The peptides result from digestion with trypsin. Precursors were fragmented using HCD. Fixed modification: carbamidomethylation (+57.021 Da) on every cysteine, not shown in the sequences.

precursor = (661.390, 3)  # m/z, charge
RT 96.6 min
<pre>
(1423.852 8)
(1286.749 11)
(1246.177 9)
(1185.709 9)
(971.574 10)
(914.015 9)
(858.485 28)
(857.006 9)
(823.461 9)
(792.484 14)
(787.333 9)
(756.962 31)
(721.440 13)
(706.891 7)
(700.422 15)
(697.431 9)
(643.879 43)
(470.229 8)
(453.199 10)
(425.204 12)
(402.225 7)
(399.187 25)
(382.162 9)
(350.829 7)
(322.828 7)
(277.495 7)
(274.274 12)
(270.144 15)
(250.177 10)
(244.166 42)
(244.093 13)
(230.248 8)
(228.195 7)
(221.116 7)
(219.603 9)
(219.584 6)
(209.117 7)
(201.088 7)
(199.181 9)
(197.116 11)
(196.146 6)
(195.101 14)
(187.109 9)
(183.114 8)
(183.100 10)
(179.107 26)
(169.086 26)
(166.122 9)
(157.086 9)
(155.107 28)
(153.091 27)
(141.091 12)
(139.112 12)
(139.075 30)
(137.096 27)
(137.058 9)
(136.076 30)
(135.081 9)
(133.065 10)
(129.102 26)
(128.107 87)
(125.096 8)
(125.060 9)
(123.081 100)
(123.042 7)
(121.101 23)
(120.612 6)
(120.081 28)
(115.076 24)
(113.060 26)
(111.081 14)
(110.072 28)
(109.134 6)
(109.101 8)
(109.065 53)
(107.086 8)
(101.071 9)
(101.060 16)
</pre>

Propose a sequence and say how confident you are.
1. (ac)-INEALITTILHLLNHPK, probability 99%

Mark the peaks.
a1	128.11
y11(2+)	643.88
y2	244.17
y13(2+)	756.96
imm H	110.07
y7	858.49
y1-18	129.10
b3	399.19
b2	270.14
y12(2+)	700.42
y14(2+)	792.48
y6	721.44
y11	1286.75
b4-17	453.20
y8	971.57
y15(2+)	857.01
y16(2+)	914.02
y10	1185.71
b3-17	382.16
b4	470.23

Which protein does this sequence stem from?
Rapamycin-insensitive companion of mTOR (RICTOR, Q6R327), residues 223 to 239.

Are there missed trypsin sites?
Missed sites: 0.

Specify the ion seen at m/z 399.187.
The signal at m/z 399.187 corresponds to b3, namely the first 3 residues (INE), charge 1+.